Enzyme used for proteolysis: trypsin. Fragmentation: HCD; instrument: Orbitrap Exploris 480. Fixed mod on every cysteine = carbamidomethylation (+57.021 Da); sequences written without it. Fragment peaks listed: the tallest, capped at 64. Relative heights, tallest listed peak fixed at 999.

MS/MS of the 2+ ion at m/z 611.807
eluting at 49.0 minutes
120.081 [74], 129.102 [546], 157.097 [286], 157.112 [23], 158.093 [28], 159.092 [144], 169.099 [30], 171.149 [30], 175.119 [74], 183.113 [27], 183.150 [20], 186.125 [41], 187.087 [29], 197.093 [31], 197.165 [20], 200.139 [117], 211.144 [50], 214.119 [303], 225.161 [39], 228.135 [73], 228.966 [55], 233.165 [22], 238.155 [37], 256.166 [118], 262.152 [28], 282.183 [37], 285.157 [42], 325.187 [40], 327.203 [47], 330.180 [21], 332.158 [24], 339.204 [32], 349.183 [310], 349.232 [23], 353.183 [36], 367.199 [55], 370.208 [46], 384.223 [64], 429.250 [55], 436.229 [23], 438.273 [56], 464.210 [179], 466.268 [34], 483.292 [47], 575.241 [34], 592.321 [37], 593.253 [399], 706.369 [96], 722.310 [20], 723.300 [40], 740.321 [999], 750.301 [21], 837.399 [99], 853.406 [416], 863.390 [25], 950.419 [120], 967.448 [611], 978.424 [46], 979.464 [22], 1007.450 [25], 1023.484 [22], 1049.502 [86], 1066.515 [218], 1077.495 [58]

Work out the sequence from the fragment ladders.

Converting the precursor at m/z 611.807 (2+) to neutral mass gives 1221.599 Da.

y series, reading in from the C-terminus, initial value water plus a proton (19.018):
y1 175.119: +156.101 = R
y2 262.152: +87.033 = S
y3 349.183: +87.031 = S
y4 464.210: +115.027 = D
y5 593.253: +129.043 = E
y6 740.321: +147.068 = F
y7 853.406: +113.085 = L/I
y8 967.448: +114.042 = N
y9 1066.515: +99.067 = V
From the last y ion up to MH+: 156.09 = maybe R, or G + V; order not shown

Reading from the N-terminal end, the b series starts at a proton (1.007):
b(n) 157.097: +156.090 = maybe R, or G + V; order not shown
b(n) 256.166: +99.069 = V
b(n) 370.208: +114.042 = N
b(n) 483.292: +113.084 = L/I

These steps get as far as <156.090>VNLFEDSSR, leaving the gaps open. L stands for leucine or isoleucine, which have the same mass.

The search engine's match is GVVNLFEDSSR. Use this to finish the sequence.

GV weighs 156.090, for the gap of 156.090.
Total: 1221.599 Da calculated, 1221.599 Da from the precursor.

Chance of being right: 0.99
Marked peaks: {"y6": 740.32, "y8": 967.45, "a2": 129.10, "y7": 853.41, "y5": 593.25, "y3": 349.18, "int(VN)": 214.12, "b2": 157.10, "y9": 1066.52, "y4": 464.21, "y8-17": 950.42, "b3": 256.17, "int(NL-28)": 200.14, "y1": 175.12, "imm F": 120.08, "int(NL)": 228.14, "int(VNL)": 327.20, "b5": 483.29, "b4": 370.21, "int(VN-28)": 186.13, "y6-17": 723.30, "b3-18": 238.16, "b4-17": 353.18, "y5-18": 575.24, "b5-17": 466.27, "y2": 262.15, "y1-17": 158.09, "y3-17": 332.16, "y6-18": 722.31}